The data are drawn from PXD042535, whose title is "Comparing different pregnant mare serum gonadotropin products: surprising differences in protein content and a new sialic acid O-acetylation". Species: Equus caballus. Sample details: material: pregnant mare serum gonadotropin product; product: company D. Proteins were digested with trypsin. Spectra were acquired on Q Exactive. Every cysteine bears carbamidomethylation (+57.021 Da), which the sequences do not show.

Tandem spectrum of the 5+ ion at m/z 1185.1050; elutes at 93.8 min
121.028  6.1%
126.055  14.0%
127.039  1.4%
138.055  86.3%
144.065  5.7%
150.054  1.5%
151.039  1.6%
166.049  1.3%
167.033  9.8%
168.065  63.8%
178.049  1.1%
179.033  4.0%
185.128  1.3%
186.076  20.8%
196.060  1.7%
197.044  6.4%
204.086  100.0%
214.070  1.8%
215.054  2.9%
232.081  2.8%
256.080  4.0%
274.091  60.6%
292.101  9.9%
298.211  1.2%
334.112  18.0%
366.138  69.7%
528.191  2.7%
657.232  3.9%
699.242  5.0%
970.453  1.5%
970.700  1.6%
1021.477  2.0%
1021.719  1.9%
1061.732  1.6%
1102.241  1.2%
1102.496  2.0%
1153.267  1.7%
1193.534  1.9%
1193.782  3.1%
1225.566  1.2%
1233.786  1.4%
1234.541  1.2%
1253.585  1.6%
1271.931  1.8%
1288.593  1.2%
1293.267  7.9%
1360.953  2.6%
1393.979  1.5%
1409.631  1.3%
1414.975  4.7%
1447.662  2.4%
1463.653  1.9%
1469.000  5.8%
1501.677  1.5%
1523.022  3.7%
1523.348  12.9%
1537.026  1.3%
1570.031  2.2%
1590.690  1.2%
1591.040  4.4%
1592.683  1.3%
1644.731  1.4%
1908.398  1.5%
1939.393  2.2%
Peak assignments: -
Candidate: none found